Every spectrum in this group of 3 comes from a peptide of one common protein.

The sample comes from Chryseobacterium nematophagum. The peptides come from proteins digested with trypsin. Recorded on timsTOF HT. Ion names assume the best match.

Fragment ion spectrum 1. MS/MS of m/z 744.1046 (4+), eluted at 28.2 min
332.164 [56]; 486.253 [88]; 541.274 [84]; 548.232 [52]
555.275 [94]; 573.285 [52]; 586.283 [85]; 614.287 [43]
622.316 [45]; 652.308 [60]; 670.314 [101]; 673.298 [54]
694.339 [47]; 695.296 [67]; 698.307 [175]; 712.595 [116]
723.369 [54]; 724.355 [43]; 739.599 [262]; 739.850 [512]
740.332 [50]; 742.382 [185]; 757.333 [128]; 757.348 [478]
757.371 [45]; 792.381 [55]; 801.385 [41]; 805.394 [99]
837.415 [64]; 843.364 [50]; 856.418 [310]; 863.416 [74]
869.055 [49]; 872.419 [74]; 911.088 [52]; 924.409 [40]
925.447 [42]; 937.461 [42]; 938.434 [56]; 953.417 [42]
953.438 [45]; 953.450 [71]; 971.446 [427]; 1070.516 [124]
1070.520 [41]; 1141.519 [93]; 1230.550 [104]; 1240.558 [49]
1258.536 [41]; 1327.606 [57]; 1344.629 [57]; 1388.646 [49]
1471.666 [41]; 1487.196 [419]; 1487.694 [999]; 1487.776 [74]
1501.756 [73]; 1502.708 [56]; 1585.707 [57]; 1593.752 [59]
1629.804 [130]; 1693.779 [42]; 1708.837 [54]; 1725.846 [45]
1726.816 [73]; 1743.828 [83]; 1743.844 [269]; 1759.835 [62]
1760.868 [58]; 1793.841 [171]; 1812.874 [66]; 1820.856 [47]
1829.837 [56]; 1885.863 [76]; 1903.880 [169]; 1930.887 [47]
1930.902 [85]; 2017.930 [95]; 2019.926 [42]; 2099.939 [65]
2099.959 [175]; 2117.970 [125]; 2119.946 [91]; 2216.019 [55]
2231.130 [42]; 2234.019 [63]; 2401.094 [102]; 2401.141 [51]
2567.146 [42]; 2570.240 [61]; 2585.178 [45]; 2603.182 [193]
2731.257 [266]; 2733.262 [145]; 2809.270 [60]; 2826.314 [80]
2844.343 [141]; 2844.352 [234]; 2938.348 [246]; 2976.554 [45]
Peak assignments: 541.274: y4, 670.314: y5, 757.348: y6, 856.418: y7, 971.446: y8, 1070.516: y9, 1230.550: y10, 1829.837: y15, 1930.887: y16, 2017.930: y17, 2401.094: y21, 2603.182: y23, 2731.257: y24, 911.088: y24(3+), 2844.343: y25, 486.253: b4, 573.285: b5, 694.339: b13(2+), 1629.804: b15, 1743.844: b16, 872.419: b16(2+), 1903.880: b17, 2117.970: b19, 652.308: y5-H2O, 740.332: y6-NH3, 953.438: y8-H2O, 2826.314: y25-H2O, 555.275: b5-H2O, 723.369: b7-H2O, 724.355: b7-NH3, 837.415: b8-H2O, 1725.846: b16-H2O, 1726.816: b16-NH3, 863.416: b16-H2O(2+), 1885.863: b17-H2O, 2099.959: b19-H2O, 2809.270: b25-H2O, 739.599: prec-H2O(4+), 739.850: prec-NH3(4+), 1487.196: prec(2+), 1487.694: prec(2+) isotope
Peptide matches:
#1 EIKN[+0.9840]SPANTSTKDLENC[+57.0215]VDVSEHQEK [probable]

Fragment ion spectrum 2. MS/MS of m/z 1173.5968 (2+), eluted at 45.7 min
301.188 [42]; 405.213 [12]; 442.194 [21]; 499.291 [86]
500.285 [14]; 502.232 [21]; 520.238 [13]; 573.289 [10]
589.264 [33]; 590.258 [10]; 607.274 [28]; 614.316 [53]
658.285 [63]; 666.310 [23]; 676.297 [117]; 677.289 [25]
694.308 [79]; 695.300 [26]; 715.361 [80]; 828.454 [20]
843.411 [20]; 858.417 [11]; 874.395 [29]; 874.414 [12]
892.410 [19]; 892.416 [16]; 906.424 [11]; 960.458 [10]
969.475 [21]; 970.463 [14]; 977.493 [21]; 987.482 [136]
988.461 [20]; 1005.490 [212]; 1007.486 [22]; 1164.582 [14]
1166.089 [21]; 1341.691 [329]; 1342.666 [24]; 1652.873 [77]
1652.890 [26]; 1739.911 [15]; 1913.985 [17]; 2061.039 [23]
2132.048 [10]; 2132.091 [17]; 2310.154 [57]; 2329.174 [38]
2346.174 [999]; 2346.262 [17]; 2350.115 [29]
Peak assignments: 301.188: y3, 499.291: y5, 614.316: y6, 715.361: y7, 828.454: y8, 1341.691: y13, 1652.873: y16, 1739.911: y17, 1913.985: y19, 2061.039: y20, 2132.091: y21, 520.238: b5, 607.274: b6, 694.308: b7, 892.410: b9, 1005.490: b10, 502.232: b5-H2O, 589.264: b6-H2O, 676.297: b7-H2O, 874.395: b9-H2O, 987.482: b10-H2O, 666.310: a7, 977.493: a10, 1164.582: prec-H2O(2+), 2346.174: prec
Peptide matches:
#1 VDAFSSSPTIPSSQ[+0.9840]LITDPTPGK [probable]

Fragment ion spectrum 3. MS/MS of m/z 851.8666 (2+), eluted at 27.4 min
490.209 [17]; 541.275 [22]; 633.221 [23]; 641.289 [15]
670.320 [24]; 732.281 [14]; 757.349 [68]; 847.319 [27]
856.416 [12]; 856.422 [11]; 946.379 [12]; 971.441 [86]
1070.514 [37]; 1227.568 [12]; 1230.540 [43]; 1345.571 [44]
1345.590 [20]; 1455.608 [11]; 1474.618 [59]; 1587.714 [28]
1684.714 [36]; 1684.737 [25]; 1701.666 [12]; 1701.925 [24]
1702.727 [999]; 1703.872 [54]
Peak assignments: 541.275: y4, 670.320: y5, 757.349: y6, 856.416: y7, 971.441: y8, 1070.514: y9, 1230.540: y10, 1345.571: y11, 1474.618: y12, 1587.714: y13, 633.221: b5, 732.281: b6, 847.319: b7, 946.379: b8, 1702.727: prec
Peptide matches:
#1 DLEN[+0.9840]C[+57.0215]VDVSEHQEK [secure]

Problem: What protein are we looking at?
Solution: Thiol-activated cytolysin (D1632_04110, A0A3M7LGC3).

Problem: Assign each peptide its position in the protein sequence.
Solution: EIKNSPANTSTKDLENCVDVSEHQEK (51-76), DLENCVDVSEHQEK (63-76), VDAFSSSPTIPSSQLITDPTPGK (124-146).

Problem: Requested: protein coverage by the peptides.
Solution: Covered residues: 49/535 (9%).